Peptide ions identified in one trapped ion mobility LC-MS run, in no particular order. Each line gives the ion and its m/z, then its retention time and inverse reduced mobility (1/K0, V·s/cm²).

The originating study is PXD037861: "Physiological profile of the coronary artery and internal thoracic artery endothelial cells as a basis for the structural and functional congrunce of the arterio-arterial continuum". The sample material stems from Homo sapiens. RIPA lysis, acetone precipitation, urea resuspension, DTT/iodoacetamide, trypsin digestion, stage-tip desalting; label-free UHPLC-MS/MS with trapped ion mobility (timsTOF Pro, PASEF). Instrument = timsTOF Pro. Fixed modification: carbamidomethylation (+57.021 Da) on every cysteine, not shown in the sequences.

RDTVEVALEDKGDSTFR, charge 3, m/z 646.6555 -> 1/K0 0.971, RT 17.8 min
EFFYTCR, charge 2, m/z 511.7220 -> 1/K0 0.858, RT 17.9 min
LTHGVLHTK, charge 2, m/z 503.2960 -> 1/K0 0.872, RT 6.4 min
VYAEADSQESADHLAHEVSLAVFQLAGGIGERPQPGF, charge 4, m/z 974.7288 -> 1/K0 1.171, RT 46.4 min
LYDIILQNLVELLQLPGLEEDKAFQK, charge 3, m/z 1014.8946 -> 1/K0 1.074, RT 47.3 min
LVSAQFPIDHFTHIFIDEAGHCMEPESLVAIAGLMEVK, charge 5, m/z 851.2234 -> 1/K0 1.083, RT 46.6 min
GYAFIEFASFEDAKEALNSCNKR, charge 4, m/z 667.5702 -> 1/K0 0.948, RT 33.6 min
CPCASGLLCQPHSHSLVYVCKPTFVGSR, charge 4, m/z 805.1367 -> 1/K0 1.039, RT 23.5 min
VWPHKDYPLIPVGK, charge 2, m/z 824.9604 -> 1/K0 1.098, RT 21.7 min
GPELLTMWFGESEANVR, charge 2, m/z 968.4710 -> 1/K0 1.137, RT 40.2 min
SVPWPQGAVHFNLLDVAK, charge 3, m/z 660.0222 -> 1/K0 0.860, RT 35.8 min
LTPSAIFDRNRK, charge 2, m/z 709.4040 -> 1/K0 1.046, RT 16.4 min
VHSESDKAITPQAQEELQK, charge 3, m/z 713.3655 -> 1/K0 0.893, RT 10.9 min
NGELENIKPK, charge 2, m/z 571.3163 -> 1/K0 0.918, RT 10.0 min
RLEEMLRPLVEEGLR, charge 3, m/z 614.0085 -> 1/K0 0.907, RT 28.8 min
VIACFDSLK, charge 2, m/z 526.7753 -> 1/K0 0.865, RT 20.4 min
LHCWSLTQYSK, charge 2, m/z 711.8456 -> 1/K0 0.999, RT 18.4 min
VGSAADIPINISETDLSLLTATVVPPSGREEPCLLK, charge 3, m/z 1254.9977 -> 1/K0 1.247, RT 44.7 min
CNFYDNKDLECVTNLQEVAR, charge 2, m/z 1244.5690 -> 1/K0 1.270, RT 27.7 min
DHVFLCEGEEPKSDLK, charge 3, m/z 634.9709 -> 1/K0 0.914, RT 15.8 min
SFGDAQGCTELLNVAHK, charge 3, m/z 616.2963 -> 1/K0 0.889, RT 22.0 min
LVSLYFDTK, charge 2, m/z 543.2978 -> 1/K0 0.873, RT 25.2 min
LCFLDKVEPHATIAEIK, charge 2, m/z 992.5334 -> 1/K0 1.225, RT 26.4 min
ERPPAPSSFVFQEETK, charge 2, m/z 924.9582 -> 1/K0 1.125, RT 21.4 min
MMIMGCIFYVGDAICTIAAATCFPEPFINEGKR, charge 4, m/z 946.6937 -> 1/K0 1.125, RT 47.1 min
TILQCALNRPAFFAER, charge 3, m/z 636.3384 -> 1/K0 0.889, RT 29.5 min